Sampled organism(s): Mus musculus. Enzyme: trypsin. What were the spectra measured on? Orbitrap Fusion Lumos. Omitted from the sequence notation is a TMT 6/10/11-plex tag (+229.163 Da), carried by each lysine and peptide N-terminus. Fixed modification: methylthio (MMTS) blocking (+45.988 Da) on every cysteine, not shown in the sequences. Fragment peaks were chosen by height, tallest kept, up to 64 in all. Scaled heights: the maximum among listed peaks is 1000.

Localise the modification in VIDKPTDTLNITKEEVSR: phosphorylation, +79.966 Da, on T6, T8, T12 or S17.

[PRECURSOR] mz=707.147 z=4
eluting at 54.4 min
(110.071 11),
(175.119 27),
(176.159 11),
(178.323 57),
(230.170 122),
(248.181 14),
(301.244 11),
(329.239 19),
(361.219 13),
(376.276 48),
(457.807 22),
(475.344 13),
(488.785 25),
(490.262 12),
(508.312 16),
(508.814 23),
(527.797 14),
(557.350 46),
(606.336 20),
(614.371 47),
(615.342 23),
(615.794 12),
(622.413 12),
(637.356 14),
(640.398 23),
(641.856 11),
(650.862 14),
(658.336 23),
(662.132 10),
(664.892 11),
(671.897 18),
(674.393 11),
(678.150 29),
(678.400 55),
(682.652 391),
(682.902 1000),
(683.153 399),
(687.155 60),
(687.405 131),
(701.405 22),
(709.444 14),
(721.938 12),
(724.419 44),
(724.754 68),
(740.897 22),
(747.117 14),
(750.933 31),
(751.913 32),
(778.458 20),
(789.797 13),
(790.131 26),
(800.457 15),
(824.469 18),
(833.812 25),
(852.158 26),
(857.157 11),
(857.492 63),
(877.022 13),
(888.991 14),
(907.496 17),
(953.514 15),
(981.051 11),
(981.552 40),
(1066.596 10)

The residue carrying it is T12: VIDKPTDTLNIT[Phospho]KEEVSR. For b8^2 at 664.892 and b10^2 at 778.458, T12 gives a match and placement on T8 gives none. The fragment evidence, y3 at 361.219, y6^2 at 488.785 and y4 at 490.262, agrees with T12 but not with S17. It is T12, and not T6, that fits b7^2 at 614.371, b8^2 at 664.892 and b10^2 at 778.458.

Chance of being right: 95%
Explained peaks:
175.119,y1
361.219,y3
490.262,y4
488.785,y6^2
329.239,b1
557.350,b3
457.807,b4^2
614.371,b7^2
664.892,b8^2
778.458,b10^2
750.933,y11-H3PO4^2
907.496,y14-H3PO4^2
301.244,a1
682.652,p-H3PO4^4
230.170,cleaved tag
682.902,p-H3PO4^4+i
683.153,p-H3PO4^4+2i